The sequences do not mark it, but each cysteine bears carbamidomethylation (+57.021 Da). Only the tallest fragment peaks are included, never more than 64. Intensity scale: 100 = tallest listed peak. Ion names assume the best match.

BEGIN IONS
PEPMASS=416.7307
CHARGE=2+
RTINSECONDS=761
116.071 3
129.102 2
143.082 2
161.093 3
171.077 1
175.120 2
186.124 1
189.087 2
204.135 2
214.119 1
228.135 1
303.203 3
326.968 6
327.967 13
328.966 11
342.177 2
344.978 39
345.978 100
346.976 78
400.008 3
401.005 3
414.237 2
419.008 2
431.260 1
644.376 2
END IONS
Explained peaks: y1-18 129.102, a2 161.093, b2-18 171.077, y2-18 186.124, b2 189.087, y2 204.135, y3 303.203, y4-17 414.237, y4 431.260, y6 644.376
Top hit: STNVQVGK [strong, 90%]
Modifications: none
Molecular formula: C34H61N11O13
Precursor mass error: +2.2 ppm
Explained intensity: 7%
Neutral mass: 831.447 Da

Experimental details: The sample was sourced from Arabidopsis thaliana. The study asks how blue light intensity reaches the Arabidopsis circadian clock, showing that CRY2 binds the clock protein PRR9 and limits its phosphorylation. Immunoprecipitation-mass spectrometry of PRR9-GFP from blue-light-exposed transgenic seedlings, in biological replicates, was used to map in vivo PRR9 phosphorylation sites. Conditions of this sample: genotype: PRR9:PRR9-GFP transgenic; material: seedlings; treatment: blue light 40 µmol m-2 s-1; time: 5 h blue light from ZT0 (ZT5); medium: MS medium with 3% sucrose; extract: GFP-Trap immunoprecipitation of PRR9-GFP, on-bead trypsin digest. The proteins were cleaved with trypsin. Recorded with HCD fragmentation (instrument: Orbitrap Fusion Lumos).